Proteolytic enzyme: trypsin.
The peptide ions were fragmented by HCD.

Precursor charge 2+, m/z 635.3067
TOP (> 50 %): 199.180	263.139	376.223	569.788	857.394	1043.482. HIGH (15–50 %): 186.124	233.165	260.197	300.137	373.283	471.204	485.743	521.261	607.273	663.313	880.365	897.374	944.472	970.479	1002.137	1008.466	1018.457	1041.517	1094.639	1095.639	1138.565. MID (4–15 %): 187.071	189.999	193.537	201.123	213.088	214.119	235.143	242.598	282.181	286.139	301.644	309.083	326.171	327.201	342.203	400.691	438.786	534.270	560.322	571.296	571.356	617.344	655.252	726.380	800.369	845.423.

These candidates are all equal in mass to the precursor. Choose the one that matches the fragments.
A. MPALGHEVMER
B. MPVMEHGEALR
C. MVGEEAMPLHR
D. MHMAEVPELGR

A, MPALGHEVMER.

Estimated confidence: 0.99
Ions assigned: 282.181 [int(PAL)], 300.137 [b3], 400.691 [y6^2+], 485.743 [y8^2+], 521.261 [y9^2+], 534.270 [y4], 569.788 [y10^2+], 663.313 [y5], 800.369 [y6], 857.394 [y7], 970.479 [y8], 1041.517 [y9], 1138.565 [y10]